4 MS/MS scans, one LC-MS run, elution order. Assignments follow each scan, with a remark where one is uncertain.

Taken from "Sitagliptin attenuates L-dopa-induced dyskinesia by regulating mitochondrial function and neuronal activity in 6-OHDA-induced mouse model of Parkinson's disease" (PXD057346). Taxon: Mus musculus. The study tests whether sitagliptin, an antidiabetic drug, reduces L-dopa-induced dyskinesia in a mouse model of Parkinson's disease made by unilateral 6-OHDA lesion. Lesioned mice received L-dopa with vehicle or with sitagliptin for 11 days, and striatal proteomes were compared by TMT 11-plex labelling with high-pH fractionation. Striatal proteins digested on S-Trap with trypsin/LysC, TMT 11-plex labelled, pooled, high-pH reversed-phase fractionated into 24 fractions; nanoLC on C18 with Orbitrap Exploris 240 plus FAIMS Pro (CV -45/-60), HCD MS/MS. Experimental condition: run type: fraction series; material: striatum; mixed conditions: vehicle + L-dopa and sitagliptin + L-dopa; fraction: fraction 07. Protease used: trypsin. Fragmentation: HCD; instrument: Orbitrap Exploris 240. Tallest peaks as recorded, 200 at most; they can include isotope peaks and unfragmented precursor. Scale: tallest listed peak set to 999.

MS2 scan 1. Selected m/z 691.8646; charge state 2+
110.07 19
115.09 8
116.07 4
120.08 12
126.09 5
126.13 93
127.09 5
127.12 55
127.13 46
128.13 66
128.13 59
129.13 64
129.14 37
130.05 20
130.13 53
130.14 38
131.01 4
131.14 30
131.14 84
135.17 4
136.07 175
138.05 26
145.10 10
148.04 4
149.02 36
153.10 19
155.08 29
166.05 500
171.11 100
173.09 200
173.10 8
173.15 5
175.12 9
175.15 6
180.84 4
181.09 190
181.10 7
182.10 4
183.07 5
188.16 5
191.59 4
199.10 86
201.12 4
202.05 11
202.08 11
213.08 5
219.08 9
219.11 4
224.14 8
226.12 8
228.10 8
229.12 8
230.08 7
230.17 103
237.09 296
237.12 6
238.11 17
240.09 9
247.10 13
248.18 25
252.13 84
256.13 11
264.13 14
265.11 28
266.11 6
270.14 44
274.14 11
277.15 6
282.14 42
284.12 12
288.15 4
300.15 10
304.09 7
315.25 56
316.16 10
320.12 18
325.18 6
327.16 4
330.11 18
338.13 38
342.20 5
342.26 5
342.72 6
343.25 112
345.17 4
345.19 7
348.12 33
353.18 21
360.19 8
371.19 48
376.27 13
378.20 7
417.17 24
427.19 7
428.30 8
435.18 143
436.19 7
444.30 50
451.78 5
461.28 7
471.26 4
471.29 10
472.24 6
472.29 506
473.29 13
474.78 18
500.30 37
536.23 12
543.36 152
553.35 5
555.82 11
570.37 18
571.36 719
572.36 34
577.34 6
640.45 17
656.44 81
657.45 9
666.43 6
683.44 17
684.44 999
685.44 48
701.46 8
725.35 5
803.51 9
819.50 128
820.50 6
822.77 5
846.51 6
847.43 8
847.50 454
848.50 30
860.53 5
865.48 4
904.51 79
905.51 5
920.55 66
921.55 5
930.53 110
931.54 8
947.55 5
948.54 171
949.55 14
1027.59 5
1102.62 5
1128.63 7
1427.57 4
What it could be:
1) [+229.1629]-IEVLYTPTAM[+15.9949] 0.99
Chemical formula: C60[13C]4H104N11[15N]O19S; Taxon: Mus musculus; Neutral mass: 1381.715 Da; Specificity: one end was not made by the enzyme; Order not shown by the fragments: none
Ion assignments: 684.44 -> b4+; 571.36 -> b3+; 472.29 -> b2+; 166.05 -> y1+; 847.50 -> b5+; 237.09 -> y2+; 173.09 -> y2-CH4SO+; 181.09 -> internal TP-H2O; 136.07 -> Y immonium; 948.54 -> b6+; 543.36 -> a3+; 435.18 -> y4+; 819.50 -> a5+; 343.25 -> b1+; 930.53 -> b6-H2O+; 230.17 -> intact tag; 171.11 -> internal TP-CO; 126.13 -> reporter ion; 199.10 -> internal TP; 252.13 -> internal PTA-H2O; 131.14 -> reporter ion; 656.44 -> a4+; 128.13 -> reporter ion; 920.55 -> a6+; 129.13 -> reporter ion; 128.13 -> reporter ion; 315.25 -> a1+; 127.12 -> reporter ion; 130.13 -> reporter ion; 444.30 -> a2+; 685.44 -> b4+ iso1; 371.19 -> y4-CH4SO+; 127.13 -> reporter ion; 270.14 -> internal PTA; 282.14 -> internal TPT-H2O; 130.14 -> reporter ion; 338.13 -> y3+; 129.14 -> reporter ion; 572.36 -> b3+ iso1; 848.50 -> b5+ iso1; 131.14 -> reporter ion; 265.11 -> internal YT; 417.17 -> y4-H2O+; 320.12 -> y3-H2O+; 949.55 -> b6+ iso1; 473.29 -> b2+ iso1; 247.10 -> internal YT-H2O; 536.23 -> y5+; 274.14 -> y3-CH4SO+; 300.15 -> internal TPT; 657.45 -> a4+ iso1; 219.08 -> y2-H2O+; 931.54 -> b6-H2O+ iso1; 229.12 -> internal EV; 360.19 -> internal LYT-H2O; 378.20 -> internal LYT; 436.19 -> y4+ iso1; 1128.63 -> b8-H2O+; 237.12 -> internal YT-CO; 820.50 -> a5+ iso1; 666.43 -> b4-H2O+; 277.15 -> internal LY; 553.35 -> b3-H2O+; 1027.59 -> b7-H2O+; 921.55 -> a6+ iso1; 342.20 -> internal EVL; 148.04 -> y1-H2O+; 182.10 -> internal TP-H2O iso1; 201.12 -> internal EV-CO

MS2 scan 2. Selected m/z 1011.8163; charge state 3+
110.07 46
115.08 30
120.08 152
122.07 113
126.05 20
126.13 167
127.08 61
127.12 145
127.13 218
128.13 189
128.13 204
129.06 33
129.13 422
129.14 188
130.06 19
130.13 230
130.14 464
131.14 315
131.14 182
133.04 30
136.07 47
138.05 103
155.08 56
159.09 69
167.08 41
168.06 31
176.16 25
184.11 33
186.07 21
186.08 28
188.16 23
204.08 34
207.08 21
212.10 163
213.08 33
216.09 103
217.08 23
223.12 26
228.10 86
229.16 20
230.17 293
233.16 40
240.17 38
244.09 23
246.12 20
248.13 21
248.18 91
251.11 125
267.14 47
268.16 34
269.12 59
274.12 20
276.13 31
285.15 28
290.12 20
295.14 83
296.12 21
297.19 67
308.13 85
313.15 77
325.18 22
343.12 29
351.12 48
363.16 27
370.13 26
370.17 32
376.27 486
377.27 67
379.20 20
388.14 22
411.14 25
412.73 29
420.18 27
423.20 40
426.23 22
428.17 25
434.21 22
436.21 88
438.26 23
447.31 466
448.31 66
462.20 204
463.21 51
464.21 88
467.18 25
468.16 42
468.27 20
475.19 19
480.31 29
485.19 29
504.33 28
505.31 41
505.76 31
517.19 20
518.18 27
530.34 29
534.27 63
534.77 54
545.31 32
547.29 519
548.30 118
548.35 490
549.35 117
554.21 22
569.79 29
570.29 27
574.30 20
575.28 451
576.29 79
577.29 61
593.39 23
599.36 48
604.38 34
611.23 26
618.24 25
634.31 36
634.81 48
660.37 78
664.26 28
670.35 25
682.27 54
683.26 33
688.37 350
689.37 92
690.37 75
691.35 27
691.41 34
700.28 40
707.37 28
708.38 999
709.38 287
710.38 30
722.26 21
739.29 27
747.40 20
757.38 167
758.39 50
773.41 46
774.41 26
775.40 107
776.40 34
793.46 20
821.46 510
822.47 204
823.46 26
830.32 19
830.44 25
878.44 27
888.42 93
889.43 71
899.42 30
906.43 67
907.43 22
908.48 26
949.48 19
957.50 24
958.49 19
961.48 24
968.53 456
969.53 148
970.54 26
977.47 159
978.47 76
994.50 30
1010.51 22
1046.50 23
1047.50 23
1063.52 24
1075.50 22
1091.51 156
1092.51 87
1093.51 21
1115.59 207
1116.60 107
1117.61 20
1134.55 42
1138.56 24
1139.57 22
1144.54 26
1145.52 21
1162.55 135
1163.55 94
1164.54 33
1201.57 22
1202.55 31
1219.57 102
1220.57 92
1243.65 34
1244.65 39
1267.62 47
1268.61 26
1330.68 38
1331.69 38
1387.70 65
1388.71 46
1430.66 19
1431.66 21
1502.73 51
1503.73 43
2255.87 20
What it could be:
1) [+229.1629]-LHIC[+57.0215]AADGAEWLEEATEDTSVEK[+229.1629] via the M+1 peak 0.65
Neutral mass: 3032.427 Da (M+1 peak)
Ion assignments: 376.27 -> y1+; 130.14 -> reporter ion; 129.13 -> reporter ion; 131.14 -> reporter ion; 230.17 -> intact tag; 130.13 -> reporter ion; 127.13 -> reporter ion; 128.13 -> reporter ion; 128.13 -> reporter ion; 129.14 -> reporter ion; 131.14 -> reporter ion; 126.13 -> reporter ion; 127.12 -> reporter ion; 159.09 -> W immonium; 377.27 -> y1+ iso1; 534.27 -> b8++; 534.77 -> b8++ iso1; 634.81 -> b10++ iso1; 1267.62 -> b10+; 110.07 -> H immonium; 505.31 -> y2+; 634.31 -> b10++; 604.38 -> y3+; 691.41 -> y4+; 505.76 -> b7++; 133.04 -> C(cam) immonium; 480.31 -> b2+; 569.79 -> b9++; 412.73 -> b5++; 570.29 -> b9++ iso1; 1268.61 -> b10+ iso1; 1138.56 -> b9+; 593.39 -> b3+; 1139.57 -> b9+ iso1

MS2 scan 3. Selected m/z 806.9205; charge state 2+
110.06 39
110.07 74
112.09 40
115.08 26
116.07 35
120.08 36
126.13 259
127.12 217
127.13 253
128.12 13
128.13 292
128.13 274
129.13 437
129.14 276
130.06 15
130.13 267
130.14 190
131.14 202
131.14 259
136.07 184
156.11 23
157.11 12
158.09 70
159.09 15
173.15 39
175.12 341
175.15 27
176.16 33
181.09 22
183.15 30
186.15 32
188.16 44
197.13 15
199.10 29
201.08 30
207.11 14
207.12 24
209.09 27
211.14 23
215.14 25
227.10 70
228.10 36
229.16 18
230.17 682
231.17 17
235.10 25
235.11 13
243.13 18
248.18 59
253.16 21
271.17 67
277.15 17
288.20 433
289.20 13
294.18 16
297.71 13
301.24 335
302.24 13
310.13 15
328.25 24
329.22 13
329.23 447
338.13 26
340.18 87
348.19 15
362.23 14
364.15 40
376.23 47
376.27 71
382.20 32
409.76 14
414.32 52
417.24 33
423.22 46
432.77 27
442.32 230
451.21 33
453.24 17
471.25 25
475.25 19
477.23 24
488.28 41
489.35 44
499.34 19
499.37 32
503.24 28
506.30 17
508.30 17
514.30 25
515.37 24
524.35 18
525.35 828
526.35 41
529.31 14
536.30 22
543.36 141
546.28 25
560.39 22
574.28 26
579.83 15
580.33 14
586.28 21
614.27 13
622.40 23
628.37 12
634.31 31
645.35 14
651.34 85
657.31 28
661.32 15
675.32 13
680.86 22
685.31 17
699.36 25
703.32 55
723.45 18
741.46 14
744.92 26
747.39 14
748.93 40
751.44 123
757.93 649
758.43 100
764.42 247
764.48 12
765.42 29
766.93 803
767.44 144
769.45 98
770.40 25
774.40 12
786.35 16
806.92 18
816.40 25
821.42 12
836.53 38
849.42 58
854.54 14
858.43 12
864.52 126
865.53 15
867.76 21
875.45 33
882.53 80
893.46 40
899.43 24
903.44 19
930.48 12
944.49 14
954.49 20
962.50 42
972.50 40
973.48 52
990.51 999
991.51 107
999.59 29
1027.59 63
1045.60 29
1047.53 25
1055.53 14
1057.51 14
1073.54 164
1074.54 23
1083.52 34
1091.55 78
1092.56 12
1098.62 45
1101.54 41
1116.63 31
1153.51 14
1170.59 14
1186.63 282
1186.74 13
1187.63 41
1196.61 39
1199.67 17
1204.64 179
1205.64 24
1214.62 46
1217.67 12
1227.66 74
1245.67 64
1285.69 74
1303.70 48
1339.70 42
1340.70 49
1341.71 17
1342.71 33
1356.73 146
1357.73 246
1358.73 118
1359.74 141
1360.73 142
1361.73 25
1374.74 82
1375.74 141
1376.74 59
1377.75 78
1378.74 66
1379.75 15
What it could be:
1) [+229.1629]-VLT[+79.9663]PELYAELR 0.99
Chemical formula: C68[13C]4H119N15[15N]O23P; Taxon: Mus musculus; Neutral mass: 1611.826 Da; Order not shown by the fragments: none
Ion assignments: 990.51 -> y8+; 525.35 -> b3-H3PO4+; 230.17 -> intact tag; 757.93 -> prec-H3PO4++; 329.23 -> b1+; 129.13 -> reporter ion; 288.20 -> y2+; 175.12 -> y1+; 301.24 -> a1+; 128.13 -> reporter ion; 1186.63 -> y10-H3PO4+; 129.14 -> reporter ion; 128.13 -> reporter ion; 130.13 -> reporter ion; 126.13 -> reporter ion; 131.14 -> reporter ion; 127.13 -> reporter ion; 764.42 -> y6+; 442.32 -> b2+; 127.12 -> reporter ion; 131.14 -> reporter ion; 130.14 -> reporter ion; 136.07 -> Y immonium; 1073.54 -> y9-H3PO4+; 864.52 -> b6-H3PO4+; 751.44 -> b5-H3PO4+; 991.51 -> y8+ iso1; 758.43 -> prec-H3PO4++ iso1; 340.18 -> internal PEL; 651.34 -> y5+; 1227.66 -> b9-H3PO4+; 158.09 -> y1-NH3+; 227.10 -> internal PE; 271.17 -> y2-NH3+; 1027.59 -> b7-H3PO4+; 849.42 -> b5+; 703.32 -> internal PELYAE; 973.48 -> y8-NH3+; 414.32 -> a2+; 1098.62 -> b8-H3PO4+; 962.50 -> b6+; 488.28 -> y4+; 526.35 -> b3-H3PO4+ iso1; 1187.63 -> y10-H3PO4+ iso1; 893.46 -> y7+; 972.50 -> y8-H2O+; 112.09 -> R-NH3 immonium; 364.15 -> internal YAE; 1196.61 -> b8+; 875.45 -> y7-H2O+; 417.24 -> y3+; 634.31 -> y5-NH3+; 201.08 -> internal AE; 765.42 -> y6+ iso1; 199.10 -> internal PE-CO; 503.24 -> internal PELY; 209.09 -> internal PE-H2O; 574.28 -> internal PELYA; 215.14 -> internal EL-CO; 235.10 -> internal YA; 471.25 -> y4-NH3+; 477.23 -> internal ELYA; 622.40 -> b4-H3PO4+; 1074.54 -> y9-H3PO4+ iso1; 806.92 -> prec++; 243.13 -> internal EL; 231.17 -> intact tag iso1; 277.15 -> internal LY; 348.19 -> internal LYA; 865.53 -> b6-H3PO4+ iso1; 747.39 -> y6-NH3+; 944.49 -> b6-H2O+; 207.11 -> internal YA-CO; 1153.51 -> y9-H2O+; 128.12 -> reporter ion; 289.20 -> y2+ iso1; 302.24 -> a1+ iso1; 157.11 -> y1-H2O+; 821.42 -> a5+

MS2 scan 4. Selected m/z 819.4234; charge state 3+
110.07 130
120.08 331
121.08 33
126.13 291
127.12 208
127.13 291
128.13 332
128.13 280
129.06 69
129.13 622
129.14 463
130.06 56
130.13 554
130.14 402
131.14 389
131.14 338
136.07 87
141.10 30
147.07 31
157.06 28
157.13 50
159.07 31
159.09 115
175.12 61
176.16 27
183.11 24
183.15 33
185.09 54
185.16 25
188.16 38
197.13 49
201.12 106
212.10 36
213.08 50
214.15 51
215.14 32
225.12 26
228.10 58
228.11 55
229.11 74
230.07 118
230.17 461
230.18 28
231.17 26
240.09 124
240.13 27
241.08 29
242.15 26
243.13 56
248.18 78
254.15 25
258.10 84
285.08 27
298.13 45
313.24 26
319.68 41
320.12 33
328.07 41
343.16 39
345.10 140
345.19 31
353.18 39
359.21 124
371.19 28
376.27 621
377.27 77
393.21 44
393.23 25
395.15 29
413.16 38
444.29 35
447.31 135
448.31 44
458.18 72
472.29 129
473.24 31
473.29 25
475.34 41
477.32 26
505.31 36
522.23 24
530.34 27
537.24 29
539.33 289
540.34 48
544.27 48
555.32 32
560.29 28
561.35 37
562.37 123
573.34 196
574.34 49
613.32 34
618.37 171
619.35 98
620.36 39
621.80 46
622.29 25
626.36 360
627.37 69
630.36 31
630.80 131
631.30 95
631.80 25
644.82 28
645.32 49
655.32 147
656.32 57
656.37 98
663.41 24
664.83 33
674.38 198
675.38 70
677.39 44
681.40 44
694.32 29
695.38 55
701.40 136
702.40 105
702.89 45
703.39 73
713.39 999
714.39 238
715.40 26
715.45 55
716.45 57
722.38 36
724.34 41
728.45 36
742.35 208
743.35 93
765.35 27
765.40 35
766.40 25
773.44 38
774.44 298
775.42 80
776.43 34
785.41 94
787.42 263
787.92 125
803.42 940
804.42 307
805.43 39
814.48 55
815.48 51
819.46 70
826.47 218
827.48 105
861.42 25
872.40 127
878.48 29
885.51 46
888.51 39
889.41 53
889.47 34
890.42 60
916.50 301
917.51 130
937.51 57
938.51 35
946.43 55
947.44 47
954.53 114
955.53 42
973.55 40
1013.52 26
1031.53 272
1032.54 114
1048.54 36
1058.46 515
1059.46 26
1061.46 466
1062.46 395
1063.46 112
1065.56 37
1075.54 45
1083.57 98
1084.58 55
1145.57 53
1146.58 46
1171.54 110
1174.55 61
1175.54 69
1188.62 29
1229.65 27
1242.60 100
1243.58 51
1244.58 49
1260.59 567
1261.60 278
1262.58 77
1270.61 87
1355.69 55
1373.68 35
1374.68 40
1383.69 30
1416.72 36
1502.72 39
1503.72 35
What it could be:
1) [+229.1629]-ELTTEIDNN[+0.9840]IEQISSYK[+229.1629] 0.95
Chemical formula: C101[13C]8H176N22[15N]2O39; Taxon: Homo sapiens; Neutral mass: 2455.248 Da; Order not shown by the fragments: none
Ion assignments: 713.39 -> y4+; 803.42 -> b5+; 129.13 -> reporter ion; 376.27 -> y1+; 1260.59 -> b9+; 130.13 -> reporter ion; 129.14 -> reporter ion; 230.17 -> intact tag; 130.14 -> reporter ion; 131.14 -> reporter ion; 626.36 -> y3+; 131.14 -> reporter ion; 128.13 -> reporter ion; 804.42 -> b5+ iso1; 916.50 -> b6+; 127.13 -> reporter ion; 126.13 -> reporter ion; 539.33 -> y2+; 128.13 -> reporter ion; 1261.60 -> b9+ iso1; 1031.53 -> b7+; 714.39 -> y4+ iso1; 826.47 -> y5+; 127.12 -> reporter ion; 674.38 -> b4+; 573.34 -> b3+; 345.10 -> internal DNN[+0.9840]; 917.51 -> b6+ iso1; 472.29 -> b2+; 359.21 -> b1+; 240.09 -> internal EQ-H2O; 230.07 -> internal DN; 954.53 -> y6+; 1032.54 -> b7+ iso1; 201.12 -> internal IS; 827.48 -> y5+ iso1; 656.37 -> b4-H2O+; 1083.57 -> y7+; 785.41 -> b5-H2O+; 136.07 -> Y immonium; 258.10 -> internal EQ; 775.42 -> a5+; 377.27 -> y1+ iso1; 229.11 -> internal ID; 458.18 -> internal IDNN[+0.9840]; 675.38 -> b4+ iso1; 627.37 -> y3+ iso1; 937.51 -> y6-NH3+; 243.13 -> internal EI; 1084.58 -> y7+ iso1; 695.38 -> y4-H2O+; 1145.57 -> b8+; 1243.58 -> b9-NH3+; 214.15 -> internal QI-CO; 574.34 -> b3+ iso1; 1244.58 -> b9-NH3+ iso1; 197.13 -> internal LT-H2O; 540.34 -> y2+ iso1; 1146.58 -> b8+ iso1; 955.53 -> y6+ iso1; 1374.68 -> b10+ iso1; 353.18 -> internal IEQ-H2O; 888.51 -> a6+; 343.16 -> internal IDN; 805.43 -> b5+ iso2; 1502.72 -> b11+; 1065.56 -> y7-H2O+; 1373.68 -> b10+; 444.29 -> a2+; 938.51 -> y6-NH3+ iso1; 1503.72 -> b11+ iso1; 776.43 -> a5+ iso1; 215.14 -> internal LT; 555.32 -> b3-H2O+; 371.19 -> internal IEQ; 1013.52 -> b7-H2O+; 225.12 -> internal EI-H2O; 231.17 -> intact tag iso1; 242.15 -> internal QI; 715.40 -> y4+ iso2; 473.29 -> b2+ iso1; 183.11 -> internal IS-H2O